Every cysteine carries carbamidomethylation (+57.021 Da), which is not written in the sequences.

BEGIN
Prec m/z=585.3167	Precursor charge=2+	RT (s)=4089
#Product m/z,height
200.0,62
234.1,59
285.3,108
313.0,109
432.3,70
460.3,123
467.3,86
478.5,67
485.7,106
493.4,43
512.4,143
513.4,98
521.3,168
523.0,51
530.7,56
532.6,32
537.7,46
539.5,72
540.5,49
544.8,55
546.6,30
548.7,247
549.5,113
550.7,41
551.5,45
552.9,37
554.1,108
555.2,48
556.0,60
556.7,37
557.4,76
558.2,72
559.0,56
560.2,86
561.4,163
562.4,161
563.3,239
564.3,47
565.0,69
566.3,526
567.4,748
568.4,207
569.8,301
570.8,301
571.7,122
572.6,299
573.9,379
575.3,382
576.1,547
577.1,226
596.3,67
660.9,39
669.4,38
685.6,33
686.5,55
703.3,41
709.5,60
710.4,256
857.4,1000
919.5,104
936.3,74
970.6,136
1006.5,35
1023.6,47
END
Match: GAAIFNENLSK[+6.0201] 99%
Calculated mass: 1168.6184 Da; Precursor error: +0.4 ppm; Intensity explained: 33%; Bond coverage: 6 of 10; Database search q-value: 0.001; From protein: m7GpppN-mRNA hydrolase (DCP2, P53550); Position in protein: 107-117; Taxon: Saccharomyces cerevisiae
Ions assigned: 857.4 -> y7; 576.1 -> parent-H2O++; 710.4 -> y6; 521.3 -> y9++; 512.4 -> y9-H2O++; 970.6 -> y8; 460.3 -> b5; 313.0 -> b4; 285.3 -> a4; 485.7 -> y8++; 467.3 -> y4; 432.3 -> a5; 596.3 -> y5; 200.0 -> b3; 1023.6 -> y9-H2O; 703.3 -> b7

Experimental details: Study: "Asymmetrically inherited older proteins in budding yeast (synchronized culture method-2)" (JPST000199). The biological source of the sample is Saccharomyces cerevisiae. The sample: run type: fraction series; material: daughter cells; time: one synchronized cell cycle from virgin G1 cells; fraction: 12. The proteins were cleaved with trypsin. Acquired on LTQ Orbitrap. Fragment masses are of low resolution, good to about 0.5 m/z.